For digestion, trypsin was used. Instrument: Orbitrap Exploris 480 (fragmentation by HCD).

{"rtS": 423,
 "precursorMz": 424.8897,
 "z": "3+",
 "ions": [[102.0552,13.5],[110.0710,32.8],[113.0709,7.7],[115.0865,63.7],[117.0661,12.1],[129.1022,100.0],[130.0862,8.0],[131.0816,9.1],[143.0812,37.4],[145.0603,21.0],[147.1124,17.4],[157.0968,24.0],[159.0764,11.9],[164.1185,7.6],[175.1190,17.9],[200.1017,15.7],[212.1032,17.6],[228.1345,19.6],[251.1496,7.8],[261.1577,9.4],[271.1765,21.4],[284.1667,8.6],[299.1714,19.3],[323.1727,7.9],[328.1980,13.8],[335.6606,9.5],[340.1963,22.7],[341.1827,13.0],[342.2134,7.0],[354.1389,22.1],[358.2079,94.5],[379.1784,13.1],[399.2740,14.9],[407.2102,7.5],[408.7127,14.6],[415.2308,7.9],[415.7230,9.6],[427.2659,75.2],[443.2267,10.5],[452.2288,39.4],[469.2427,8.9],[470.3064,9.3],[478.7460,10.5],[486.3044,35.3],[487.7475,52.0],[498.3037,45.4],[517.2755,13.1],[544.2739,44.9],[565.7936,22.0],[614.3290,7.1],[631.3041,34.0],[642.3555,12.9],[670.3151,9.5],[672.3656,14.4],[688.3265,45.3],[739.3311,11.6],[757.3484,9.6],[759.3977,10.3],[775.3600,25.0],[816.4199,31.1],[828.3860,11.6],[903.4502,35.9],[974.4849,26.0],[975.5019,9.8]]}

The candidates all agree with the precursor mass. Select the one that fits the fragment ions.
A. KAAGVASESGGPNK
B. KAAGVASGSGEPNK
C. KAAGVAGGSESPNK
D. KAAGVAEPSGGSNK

B
The b and y ion matches total 11 for A, 13 for B, 9 for C and 8 for D.

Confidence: high
Peak annotations: 102.0552 -> E immonium; 129.1022 -> y1-H2O; 130.0862 -> y1-NH3; 131.0816 -> y2²⁺; 147.1124 -> y1; 200.1017 -> int AAG; 228.1345 -> int AGV; 261.1577 -> y2; 271.1765 -> b3; 284.1667 -> b7-H2O²⁺; 299.1714 -> int AAGV; 328.1980 -> b4; 335.6606 -> y7-H2O²⁺; 340.1963 -> y3-H2O; 341.1827 -> y3-NH3; 358.2079 -> y3; 379.1784 -> y8-H2O²⁺; 399.2740 -> a5; 427.2659 -> b5; 469.2427 -> y4-H2O; 470.3064 -> a6; 498.3037 -> b6; 544.2739 -> y5; 631.3041 -> y6; 642.3555 -> b8; 670.3151 -> y7-H2O; 688.3265 -> y7; 757.3484 -> y8-H2O; 775.3600 -> y8; 828.3860 -> y9-H2O